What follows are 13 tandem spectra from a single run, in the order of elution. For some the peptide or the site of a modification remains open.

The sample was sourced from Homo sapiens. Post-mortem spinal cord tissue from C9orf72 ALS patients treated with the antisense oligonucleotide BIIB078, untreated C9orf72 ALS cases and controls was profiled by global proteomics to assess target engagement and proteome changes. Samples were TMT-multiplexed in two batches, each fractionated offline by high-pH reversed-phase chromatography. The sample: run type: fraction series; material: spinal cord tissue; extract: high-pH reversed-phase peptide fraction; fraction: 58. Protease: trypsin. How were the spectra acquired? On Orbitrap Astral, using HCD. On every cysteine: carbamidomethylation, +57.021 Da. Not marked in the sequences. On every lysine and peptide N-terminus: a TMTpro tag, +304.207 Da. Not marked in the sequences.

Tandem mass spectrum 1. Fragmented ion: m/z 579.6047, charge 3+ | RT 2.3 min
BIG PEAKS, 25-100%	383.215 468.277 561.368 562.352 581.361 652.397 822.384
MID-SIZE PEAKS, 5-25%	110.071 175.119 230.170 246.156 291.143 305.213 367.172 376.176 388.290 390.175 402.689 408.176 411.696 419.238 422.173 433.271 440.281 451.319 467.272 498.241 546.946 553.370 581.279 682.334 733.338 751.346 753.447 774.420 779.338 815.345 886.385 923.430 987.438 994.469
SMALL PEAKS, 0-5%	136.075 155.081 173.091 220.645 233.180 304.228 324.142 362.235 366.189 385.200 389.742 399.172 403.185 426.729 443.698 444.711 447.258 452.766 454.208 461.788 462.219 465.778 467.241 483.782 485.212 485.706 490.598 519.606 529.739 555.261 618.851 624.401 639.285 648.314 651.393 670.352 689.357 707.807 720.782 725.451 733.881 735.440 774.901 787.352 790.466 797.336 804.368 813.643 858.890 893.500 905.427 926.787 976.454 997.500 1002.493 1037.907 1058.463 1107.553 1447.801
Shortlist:
  YLATAS[Phospho]TM[Oxidation]DHAR - highly likely
  YLATAST[Phospho]M[Oxidation]DHAR - less likely
Monoisotopic mass: 1735.7925 Da | Backbone bonds with an ion: 8 of 11 | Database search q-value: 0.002 | Source protein: Myelin basic protein (MBP, P02686)
Interpreted peaks under the best match:
m/z 110.071: imm H
m/z 136.075: imm Y
m/z 175.119: y1+
m/z 246.156: y2+
m/z 305.213: intact tag
m/z 366.189: y3-NH3+
m/z 383.215: y3+
m/z 408.176: y7-H3PO4++
m/z 440.281: a1+
m/z 443.698: y8-H3PO4++
m/z 468.277: b1+
m/z 498.241: y4+
m/z 529.739: y10-H3PO4++
m/z 546.946: parent-H3PO4+++
m/z 553.370: a2+
m/z 581.279: y5-CH4SO+
m/z 581.361: b2+
m/z 624.401: a3+
m/z 652.397: b3+
m/z 725.451: a4+
m/z 735.440: b4-H2O+
m/z 753.447: b4+
m/z 815.345: y7-H3PO4+
m/z 886.385: y8-H3PO4+
m/z 893.500: b6-H3PO4+
m/z 987.438: y9-H3PO4+
m/z 1058.463: y10-H3PO4+

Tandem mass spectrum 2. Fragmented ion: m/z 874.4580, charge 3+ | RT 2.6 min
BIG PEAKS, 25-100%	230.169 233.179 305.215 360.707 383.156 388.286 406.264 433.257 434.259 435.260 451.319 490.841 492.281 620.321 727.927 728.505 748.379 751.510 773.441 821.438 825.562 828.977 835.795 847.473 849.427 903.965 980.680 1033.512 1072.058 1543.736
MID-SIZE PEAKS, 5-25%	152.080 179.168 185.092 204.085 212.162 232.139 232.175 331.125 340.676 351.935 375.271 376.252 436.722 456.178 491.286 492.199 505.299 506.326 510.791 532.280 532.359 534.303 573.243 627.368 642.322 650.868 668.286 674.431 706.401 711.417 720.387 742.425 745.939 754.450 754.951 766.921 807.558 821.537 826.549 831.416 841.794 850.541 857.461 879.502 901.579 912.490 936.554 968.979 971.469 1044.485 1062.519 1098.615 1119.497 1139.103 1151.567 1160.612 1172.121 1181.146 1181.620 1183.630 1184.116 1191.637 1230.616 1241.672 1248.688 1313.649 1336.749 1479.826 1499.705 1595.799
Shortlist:
  AEDGATPSPSNET[Phospho]PKK - highly likely
Monoisotopic mass: 2620.3567 Da | Backbone bonds with an ion: 8 of 15 | Source protein: Myristoylated alanine-rich C-kinase substrate (MARCKS, P29966)
Interpreted peaks:
m/z 305.215: intact tag
m/z 331.125: internal-SNE
m/z 376.252: b1+
m/z 451.319: y1+
m/z 490.841: y3++
m/z 505.299: b2+
m/z 532.359: y4-H3PO4++
m/z 620.321: b3+
m/z 720.387: a5+
m/z 745.939: y8-H3PO4++
m/z 748.379: b5+
m/z 831.416: b6-H2O+
m/z 841.794: parent-H3PO4+++
m/z 849.427: b6+
m/z 980.680: y3+
m/z 1033.512: b8+

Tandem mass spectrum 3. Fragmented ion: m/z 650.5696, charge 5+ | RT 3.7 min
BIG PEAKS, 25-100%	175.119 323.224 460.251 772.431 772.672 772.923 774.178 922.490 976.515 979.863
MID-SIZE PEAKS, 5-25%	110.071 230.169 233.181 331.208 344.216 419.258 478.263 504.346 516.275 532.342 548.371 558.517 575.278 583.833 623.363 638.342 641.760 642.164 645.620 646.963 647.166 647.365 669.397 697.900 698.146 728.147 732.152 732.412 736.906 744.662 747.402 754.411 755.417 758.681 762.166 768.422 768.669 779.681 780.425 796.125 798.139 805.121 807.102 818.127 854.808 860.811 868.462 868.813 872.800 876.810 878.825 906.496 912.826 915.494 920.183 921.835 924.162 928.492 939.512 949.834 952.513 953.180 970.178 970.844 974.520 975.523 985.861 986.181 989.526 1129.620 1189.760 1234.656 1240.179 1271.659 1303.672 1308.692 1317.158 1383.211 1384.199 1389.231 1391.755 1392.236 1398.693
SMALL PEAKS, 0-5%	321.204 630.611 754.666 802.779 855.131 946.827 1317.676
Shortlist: unassigned

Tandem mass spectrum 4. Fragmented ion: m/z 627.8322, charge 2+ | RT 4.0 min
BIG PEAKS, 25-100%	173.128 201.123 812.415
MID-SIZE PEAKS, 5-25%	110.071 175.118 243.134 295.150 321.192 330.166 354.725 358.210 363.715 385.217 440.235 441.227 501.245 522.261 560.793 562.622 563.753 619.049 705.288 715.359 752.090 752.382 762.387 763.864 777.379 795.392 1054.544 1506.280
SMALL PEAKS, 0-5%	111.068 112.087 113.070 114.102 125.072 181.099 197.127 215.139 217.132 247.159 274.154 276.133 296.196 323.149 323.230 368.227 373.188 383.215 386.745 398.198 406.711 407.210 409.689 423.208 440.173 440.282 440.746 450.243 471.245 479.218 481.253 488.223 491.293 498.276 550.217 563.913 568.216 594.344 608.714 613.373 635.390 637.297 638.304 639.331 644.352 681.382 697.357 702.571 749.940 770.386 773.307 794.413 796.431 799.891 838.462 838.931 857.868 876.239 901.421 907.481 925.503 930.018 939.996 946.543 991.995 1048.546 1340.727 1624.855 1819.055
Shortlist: none found

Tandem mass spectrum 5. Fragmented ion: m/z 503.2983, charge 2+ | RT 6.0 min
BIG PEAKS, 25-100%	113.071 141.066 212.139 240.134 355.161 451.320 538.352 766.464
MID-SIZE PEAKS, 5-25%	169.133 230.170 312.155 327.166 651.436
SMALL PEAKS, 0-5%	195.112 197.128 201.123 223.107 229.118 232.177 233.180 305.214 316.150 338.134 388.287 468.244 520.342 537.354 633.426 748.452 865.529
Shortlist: no confident match

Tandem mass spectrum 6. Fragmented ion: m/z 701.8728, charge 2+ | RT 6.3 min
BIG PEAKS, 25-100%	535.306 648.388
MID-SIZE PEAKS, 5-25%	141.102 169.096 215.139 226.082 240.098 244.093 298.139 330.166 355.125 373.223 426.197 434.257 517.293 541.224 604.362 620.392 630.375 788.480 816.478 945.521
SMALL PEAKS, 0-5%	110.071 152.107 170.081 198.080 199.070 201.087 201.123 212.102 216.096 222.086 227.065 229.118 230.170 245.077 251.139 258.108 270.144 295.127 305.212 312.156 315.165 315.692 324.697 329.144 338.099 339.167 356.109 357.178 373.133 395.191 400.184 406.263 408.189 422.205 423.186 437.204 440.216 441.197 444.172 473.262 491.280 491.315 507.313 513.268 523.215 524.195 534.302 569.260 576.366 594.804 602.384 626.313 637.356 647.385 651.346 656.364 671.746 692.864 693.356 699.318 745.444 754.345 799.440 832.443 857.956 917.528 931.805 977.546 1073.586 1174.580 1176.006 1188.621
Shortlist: unknown

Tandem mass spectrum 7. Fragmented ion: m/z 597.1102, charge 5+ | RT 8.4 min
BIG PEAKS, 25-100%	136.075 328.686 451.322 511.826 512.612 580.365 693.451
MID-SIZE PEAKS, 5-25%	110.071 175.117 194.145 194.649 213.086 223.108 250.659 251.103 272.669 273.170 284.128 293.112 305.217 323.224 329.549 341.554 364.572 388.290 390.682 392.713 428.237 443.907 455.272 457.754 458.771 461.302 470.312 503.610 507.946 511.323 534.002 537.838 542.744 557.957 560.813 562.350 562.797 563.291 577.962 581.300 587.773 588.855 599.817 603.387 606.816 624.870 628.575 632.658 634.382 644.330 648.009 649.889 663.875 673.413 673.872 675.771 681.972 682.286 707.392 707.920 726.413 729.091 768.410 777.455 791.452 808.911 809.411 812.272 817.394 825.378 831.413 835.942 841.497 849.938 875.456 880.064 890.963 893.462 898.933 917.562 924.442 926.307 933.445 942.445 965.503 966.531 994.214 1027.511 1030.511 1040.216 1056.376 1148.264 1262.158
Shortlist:
  TTKT[Phospho]PEDGDYSYEIIEK - more likely than not
  T[Phospho]TKTPEDGDYSYEIIEK - less likely
  TT[Phospho]KTPEDGDYSYEIIEK - less likely
Source protein: Microtubule-associated protein 1B (MAP1B, P46821)
Interpreted peaks under the best match:
m/z 136.075: imm Y
m/z 305.217: intact tag
m/z 451.322: y1+
m/z 461.302: b3-H2O++
m/z 470.312: b3++
m/z 511.826: b4-H3PO4++
m/z 560.813: b4++
m/z 562.350: y2-H2O+
m/z 580.365: y2+
m/z 624.870: b6-H3PO4++
m/z 673.872: b6++
m/z 693.451: y3+
m/z 768.410: b9-H3PO4++
m/z 809.411: y11-H2O++
m/z 817.394: b9++
m/z 849.938: b10-H3PO4++
m/z 893.462: b11-H3PO4++
m/z 898.933: b10++
m/z 917.562: y5-H2O+
m/z 933.445: b11-H2O++
m/z 942.445: b11++

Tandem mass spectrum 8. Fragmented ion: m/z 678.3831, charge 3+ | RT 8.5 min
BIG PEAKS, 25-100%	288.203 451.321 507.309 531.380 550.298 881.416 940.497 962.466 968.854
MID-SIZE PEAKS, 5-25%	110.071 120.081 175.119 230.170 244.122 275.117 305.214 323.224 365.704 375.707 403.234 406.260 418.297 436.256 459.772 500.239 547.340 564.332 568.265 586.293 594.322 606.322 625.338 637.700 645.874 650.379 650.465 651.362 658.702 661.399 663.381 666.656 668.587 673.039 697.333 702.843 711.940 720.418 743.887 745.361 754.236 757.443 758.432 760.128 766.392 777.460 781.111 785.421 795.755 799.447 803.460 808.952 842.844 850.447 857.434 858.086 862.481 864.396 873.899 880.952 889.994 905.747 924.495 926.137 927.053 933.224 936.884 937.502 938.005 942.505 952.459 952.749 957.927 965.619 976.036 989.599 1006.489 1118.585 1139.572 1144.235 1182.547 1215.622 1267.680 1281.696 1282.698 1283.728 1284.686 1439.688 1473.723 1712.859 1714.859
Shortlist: none found

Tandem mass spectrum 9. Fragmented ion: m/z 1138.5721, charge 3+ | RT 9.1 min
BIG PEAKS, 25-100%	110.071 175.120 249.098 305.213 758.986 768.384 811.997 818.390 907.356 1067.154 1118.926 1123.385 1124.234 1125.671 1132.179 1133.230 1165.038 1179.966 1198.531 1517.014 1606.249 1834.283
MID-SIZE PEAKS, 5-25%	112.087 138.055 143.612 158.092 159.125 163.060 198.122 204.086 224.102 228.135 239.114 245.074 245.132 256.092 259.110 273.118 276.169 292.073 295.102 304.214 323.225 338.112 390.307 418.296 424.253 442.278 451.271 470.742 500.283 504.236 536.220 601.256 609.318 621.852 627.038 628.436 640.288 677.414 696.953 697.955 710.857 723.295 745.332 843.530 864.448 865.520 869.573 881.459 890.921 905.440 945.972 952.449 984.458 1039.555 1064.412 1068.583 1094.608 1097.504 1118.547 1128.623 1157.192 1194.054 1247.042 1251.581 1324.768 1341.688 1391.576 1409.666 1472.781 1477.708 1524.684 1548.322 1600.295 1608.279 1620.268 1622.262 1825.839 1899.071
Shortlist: unknown

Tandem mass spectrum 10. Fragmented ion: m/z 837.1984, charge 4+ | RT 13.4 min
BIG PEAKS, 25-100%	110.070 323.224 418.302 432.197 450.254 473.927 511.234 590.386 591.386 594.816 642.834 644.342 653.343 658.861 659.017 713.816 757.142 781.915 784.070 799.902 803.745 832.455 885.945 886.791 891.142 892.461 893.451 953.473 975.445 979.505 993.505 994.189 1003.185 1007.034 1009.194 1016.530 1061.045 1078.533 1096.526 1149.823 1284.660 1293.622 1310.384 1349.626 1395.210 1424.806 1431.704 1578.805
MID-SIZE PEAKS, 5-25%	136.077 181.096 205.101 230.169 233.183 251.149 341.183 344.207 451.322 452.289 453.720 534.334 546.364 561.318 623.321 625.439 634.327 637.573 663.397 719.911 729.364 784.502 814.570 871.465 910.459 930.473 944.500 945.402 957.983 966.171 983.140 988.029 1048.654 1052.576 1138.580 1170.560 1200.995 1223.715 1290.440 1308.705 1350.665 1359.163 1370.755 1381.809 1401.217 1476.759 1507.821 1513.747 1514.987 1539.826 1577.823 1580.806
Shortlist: unassigned

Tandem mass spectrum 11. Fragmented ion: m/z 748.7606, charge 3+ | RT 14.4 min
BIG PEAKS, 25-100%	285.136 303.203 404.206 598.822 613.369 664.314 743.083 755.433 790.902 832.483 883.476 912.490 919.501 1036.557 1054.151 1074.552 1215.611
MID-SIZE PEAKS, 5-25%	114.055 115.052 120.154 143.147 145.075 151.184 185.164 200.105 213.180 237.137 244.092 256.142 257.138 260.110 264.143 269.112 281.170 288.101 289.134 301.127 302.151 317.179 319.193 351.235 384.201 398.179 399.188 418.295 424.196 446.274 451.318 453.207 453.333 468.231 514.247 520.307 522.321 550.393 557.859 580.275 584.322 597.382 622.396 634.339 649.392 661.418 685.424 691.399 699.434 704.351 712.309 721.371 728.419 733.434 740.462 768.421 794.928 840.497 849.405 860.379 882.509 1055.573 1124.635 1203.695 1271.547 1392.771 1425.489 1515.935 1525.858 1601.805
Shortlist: unknown

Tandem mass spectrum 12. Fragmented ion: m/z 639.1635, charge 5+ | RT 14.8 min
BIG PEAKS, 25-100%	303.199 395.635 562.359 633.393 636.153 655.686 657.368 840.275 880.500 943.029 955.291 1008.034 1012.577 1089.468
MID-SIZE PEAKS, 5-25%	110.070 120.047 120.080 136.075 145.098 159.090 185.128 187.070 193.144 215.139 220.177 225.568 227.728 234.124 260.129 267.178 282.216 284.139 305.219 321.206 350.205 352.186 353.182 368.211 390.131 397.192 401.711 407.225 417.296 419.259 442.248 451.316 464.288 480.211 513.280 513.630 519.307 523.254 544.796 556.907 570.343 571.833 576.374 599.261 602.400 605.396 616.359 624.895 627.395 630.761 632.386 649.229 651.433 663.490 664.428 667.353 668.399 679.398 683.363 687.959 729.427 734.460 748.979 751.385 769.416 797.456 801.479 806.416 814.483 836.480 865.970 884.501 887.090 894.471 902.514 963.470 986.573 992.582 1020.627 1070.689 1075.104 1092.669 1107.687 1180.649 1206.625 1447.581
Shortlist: no reliable match

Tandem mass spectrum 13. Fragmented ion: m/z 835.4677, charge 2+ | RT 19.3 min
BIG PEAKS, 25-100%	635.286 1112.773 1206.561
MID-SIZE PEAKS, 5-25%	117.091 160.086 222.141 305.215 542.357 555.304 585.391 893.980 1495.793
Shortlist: no confident match